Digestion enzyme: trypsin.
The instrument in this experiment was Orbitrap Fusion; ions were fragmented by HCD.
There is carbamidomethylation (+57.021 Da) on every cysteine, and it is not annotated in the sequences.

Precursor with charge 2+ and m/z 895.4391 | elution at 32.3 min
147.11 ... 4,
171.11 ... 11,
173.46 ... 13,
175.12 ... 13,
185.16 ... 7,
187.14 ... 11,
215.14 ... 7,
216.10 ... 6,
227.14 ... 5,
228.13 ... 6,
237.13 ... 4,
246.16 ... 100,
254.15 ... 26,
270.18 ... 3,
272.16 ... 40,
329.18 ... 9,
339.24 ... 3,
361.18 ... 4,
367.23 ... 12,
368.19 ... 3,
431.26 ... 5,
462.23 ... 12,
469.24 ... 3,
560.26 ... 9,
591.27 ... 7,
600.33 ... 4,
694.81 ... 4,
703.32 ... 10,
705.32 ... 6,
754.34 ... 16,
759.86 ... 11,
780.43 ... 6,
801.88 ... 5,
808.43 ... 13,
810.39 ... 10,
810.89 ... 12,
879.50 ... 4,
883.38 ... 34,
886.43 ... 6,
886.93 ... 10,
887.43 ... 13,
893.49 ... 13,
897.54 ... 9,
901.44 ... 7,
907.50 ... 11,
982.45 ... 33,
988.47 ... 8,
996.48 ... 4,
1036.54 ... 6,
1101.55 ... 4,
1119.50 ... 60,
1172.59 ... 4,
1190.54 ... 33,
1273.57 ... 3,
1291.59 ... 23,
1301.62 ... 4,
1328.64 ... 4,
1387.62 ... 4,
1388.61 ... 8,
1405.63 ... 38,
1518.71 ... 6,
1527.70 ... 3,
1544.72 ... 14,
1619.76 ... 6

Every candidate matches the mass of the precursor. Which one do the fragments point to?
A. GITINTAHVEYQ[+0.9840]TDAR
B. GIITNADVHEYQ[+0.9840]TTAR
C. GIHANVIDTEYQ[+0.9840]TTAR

The answer is A. The number of matched b and y ions is 26 for A, 9 for B and 6 for C.

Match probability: 0.99
Assigned peaks: y1+ at 175.12, y2+ at 246.16, y3+ at 361.18, y4+ at 462.23, y5+ at 591.27, y6+ at 754.34, y7+ at 883.38, y8+ at 982.45, y9+ at 1119.50, y9++ at 560.26, y10+ at 1190.54, y11+ at 1291.59, y12+ at 1405.63, y12++ at 703.32, y13+ at 1518.71, y13++ at 759.86, y14+ at 1619.76, y14++ at 810.39, b2+ at 171.11, b3+ at 272.16, b6+ at 600.33, b8+ at 808.43, b9+ at 907.50, b10+ at 1036.54, b12+ at 1328.64, b14+ at 1544.72, y11-H2O+ at 1273.57, y12-H2O+ at 1387.62, y12-NH3+ at 1388.61, y12-NH3++ at 694.81, y14-NH3++ at 801.88, b3-H2O+ at 254.15, b4-H2O+ at 367.23, b14-NH3+ at 1527.70, a8+ at 780.43, a9+ at 879.50, parent-H2O++ at 886.43, parent-NH3++ at 886.93, internal IT-CO at 187.14, internal IT at 215.14, internal NT at 216.10, internal IN at 228.13, internal HV at 237.13, internal TIN at 329.18, y14++ isotope at 810.89, parent-NH3++ isotope at 887.43